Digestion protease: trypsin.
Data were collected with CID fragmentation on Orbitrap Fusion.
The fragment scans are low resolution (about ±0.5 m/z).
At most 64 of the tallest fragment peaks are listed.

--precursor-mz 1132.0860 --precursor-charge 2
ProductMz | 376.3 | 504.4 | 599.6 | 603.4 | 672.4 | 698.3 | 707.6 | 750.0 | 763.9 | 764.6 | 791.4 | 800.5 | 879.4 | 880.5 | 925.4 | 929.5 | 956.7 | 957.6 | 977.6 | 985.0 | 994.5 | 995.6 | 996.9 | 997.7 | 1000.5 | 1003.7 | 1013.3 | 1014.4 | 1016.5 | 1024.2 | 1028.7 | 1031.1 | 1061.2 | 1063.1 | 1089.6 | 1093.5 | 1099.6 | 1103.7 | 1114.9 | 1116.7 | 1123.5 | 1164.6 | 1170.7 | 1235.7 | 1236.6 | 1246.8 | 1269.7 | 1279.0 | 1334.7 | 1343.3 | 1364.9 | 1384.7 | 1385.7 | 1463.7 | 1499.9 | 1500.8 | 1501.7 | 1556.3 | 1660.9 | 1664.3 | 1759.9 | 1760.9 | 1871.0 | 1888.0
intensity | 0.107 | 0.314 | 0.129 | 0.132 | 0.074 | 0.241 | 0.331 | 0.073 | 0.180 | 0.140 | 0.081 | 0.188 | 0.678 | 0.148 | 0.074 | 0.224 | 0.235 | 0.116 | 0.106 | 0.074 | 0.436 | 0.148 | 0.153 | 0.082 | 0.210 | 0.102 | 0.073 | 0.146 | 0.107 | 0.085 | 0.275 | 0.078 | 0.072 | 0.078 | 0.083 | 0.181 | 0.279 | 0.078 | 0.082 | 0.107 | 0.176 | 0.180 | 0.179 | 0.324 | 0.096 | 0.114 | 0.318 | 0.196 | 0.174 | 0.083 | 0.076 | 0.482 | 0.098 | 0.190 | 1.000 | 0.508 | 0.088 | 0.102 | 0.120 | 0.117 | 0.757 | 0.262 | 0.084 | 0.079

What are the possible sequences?
[TMTpro]-AQPAQEVAAVDFESNNIR, 99%

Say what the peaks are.
y16 = 1759.9; y7 = 879.4; b11 = 1384.7; y8 = 994.5; y11 = 1235.7; b10 = 1269.7; b2 = 504.4; b8 = 1099.6; b7 = 1028.7; y16 isotope = 1760.9; b6 = 929.5; y13 = 1463.7; b5 = 800.5; y9 = 1093.5; y10 = 1164.6; b9 = 1170.7; y12 = 1334.7; y7 isotope = 880.5; y8 isotope = 995.6; y5 = 603.4; b13 = 1660.9; b1 = 376.3; b11 isotope = 1385.7; y11 isotope = 1236.6; y17-NH3 = 1871.0; y17 = 1888.0; b4 = 672.4

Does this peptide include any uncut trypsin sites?
None were missed.

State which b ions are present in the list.
b1, b2, b4, b5, b6, b7, b8, b9, b10, b11 and b13.

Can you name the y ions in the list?
y5, y7, y8, y9, y10, y11, y12, y13, y16 and y17.

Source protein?
Protein moonraker (KIAA0753, Q2KHM9), residues 719 to 736.